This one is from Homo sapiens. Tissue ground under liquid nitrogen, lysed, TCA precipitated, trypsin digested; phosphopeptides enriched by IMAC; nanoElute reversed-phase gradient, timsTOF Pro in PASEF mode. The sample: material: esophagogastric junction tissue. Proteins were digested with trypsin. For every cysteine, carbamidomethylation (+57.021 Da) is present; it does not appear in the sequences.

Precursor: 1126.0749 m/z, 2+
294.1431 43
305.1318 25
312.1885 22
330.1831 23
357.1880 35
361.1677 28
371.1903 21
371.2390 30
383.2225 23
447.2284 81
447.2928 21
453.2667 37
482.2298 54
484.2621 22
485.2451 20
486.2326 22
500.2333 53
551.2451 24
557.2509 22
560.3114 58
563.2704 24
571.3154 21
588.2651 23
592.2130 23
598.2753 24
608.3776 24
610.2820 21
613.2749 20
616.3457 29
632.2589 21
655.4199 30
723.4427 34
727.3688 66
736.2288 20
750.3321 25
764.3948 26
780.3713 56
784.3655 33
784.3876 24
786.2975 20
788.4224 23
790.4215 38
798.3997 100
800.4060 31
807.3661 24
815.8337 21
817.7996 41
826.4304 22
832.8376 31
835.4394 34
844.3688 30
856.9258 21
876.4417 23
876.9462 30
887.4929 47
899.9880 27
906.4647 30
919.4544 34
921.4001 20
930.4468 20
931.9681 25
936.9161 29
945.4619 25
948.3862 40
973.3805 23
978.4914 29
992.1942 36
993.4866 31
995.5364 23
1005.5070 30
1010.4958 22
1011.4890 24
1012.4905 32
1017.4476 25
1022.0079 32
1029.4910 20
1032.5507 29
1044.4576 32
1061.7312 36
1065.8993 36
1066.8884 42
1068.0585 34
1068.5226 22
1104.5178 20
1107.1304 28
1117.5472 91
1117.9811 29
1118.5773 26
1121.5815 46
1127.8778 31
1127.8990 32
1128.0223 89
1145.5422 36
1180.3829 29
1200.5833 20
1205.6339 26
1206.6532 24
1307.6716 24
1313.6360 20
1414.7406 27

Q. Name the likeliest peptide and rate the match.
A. EIQEVQAFTGNFVDLISGQR
Match confidence: 0.99
Other contenders: none found

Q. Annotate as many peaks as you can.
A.
447.2284: y4
560.3114: y5
788.4224: y7
887.4929: y8
1205.6339: y11
371.1903: b3
500.2333: b4
798.3997: b7
945.4619: b8
931.9681: y17-18(2+)
1029.4910: b9-17
1117.5472: parent-17(2+)

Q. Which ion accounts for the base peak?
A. That peak, m/z 798.3997, is b7: the first 7 residues (EIQEVQA), charge 1+.